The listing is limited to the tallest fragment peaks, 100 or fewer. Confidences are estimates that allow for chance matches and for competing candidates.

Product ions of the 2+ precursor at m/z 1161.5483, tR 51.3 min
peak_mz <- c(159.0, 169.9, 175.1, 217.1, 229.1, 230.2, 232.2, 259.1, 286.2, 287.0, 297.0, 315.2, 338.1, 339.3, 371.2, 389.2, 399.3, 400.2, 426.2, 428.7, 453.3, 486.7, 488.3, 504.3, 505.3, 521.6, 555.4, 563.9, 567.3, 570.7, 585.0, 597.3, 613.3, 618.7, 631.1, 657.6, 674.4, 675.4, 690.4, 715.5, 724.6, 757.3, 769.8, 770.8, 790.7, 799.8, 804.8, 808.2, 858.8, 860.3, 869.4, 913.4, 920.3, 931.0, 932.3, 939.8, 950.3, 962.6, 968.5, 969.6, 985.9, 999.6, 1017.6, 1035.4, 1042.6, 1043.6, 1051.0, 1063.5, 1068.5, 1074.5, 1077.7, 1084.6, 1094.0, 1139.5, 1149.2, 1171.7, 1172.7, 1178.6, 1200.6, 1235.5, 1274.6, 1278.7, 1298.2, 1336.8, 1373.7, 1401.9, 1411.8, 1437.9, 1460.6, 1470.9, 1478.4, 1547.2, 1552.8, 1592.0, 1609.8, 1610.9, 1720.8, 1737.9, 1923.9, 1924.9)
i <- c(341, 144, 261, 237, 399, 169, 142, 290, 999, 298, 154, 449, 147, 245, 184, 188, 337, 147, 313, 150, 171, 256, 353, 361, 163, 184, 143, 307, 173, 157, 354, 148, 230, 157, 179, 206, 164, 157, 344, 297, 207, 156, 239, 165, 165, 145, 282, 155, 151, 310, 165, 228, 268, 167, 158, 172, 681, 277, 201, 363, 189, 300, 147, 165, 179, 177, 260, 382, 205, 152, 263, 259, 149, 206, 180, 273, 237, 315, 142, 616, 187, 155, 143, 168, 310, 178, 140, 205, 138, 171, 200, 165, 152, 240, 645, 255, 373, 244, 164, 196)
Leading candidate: DLGIWQGDTTGDLM(ox)LGEDLTR [confident, 99%]
Modified residues: oxidation on M14; Elemental formula: C98H156N26O37S; Precursor error: -1.1 ppm; Explained intensity: 35%; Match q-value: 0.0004; Taxon: Ruminiclostridium cellulolyticum; Stretches of unproven order: D1-L2, D8-T10, M14-L15, G16-E17, L19-T20
Fragment matches: b3 at 286.2; y8 at 950.3; y15 at 1609.8; y11 at 1235.5; b2 at 229.1; y9 at 1063.5; y16-NH3 at 1720.8; y4 at 504.3; y6 at 690.4; imm W at 159.0; b4 at 399.3; y10 at 1178.6; y17(2+) at 962.6; y1 at 175.1; y15 13C at 1610.9; y16 at 1737.9; b9-H2O at 968.5; y17 13C at 1924.9; y3 at 389.2; a4 or y3-H2O at 371.2; b5-H2O at 567.3; y16(2+) at 869.4; y17 at 1923.9; y4 13C at 505.3; y14 at 1552.8

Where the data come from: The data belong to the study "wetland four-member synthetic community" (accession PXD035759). Sample conditions: organism: Ruminiclostridium cellulolyticum + Desulfovibrio vulgaris + Methanospirillum hungatei + Methanosaeta concilii; strain: H10 + Hildenborough + JF-1 + GP6; material: cells (quad-culture cell pellet); medium: modified VM medium with 10 g/L cellulose. Enzyme: trypsin. The mass spectrometer used was LTQ Orbitrap Elite, with HCD as the fragmentation method. Low-resolution MS/MS; allow 0.5 m/z on fragment masses.